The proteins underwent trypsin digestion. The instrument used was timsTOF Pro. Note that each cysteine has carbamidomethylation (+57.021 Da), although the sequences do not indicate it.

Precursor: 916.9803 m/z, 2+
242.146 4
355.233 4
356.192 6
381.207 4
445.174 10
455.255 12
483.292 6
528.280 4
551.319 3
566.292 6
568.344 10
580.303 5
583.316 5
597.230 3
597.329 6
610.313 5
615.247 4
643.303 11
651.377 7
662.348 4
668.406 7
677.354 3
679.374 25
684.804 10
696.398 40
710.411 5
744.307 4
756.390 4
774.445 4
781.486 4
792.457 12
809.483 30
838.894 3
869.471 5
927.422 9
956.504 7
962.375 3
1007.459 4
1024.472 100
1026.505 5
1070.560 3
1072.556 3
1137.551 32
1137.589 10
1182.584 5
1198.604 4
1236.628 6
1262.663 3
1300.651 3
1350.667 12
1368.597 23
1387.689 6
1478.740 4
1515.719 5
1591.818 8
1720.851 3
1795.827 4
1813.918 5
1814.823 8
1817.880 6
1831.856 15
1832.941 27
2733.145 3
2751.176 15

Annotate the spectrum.
610.313 is y5, 927.422 is y8 +GME, 1024.472 is y9 +P, 1137.551 is y10 +I, 1236.628 is y11 +V, 1350.667 is y12 +N, 1478.740 is y13 +Q, 1591.818 is y14 +L, 242.146 is b2 +IQ, 355.233 is b3 +L, 483.292 is b4 +Q, 597.329 is b5 +N, 696.398 is b6 +V, 809.483 is b7 +I, 1007.459 is y9-NH3, 580.303 is b5-NH3, 679.374 is b6-NH3, 792.457 is b7-NH3, 668.406 is a6, 781.486 is a7, 1832.941 is precursor, 356.192 is int(LQN)

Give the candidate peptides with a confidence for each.
IQLQNVIPGMESQFTK
Estimated probability: 0.99

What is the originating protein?
Metalloendopeptidase (LOC116045230, A0A8D0ASB3, Sander lucioperca), residues 226 to 241.

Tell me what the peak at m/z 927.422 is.
m/z 927.422: y8, the last 8 residues (GMESQFTK), charge 1+.

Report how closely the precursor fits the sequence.
Expected m/z 916.9824; deviation -2.3 ppm.

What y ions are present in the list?
y5, y8, y9, y10, y11, y12, y13 and y14.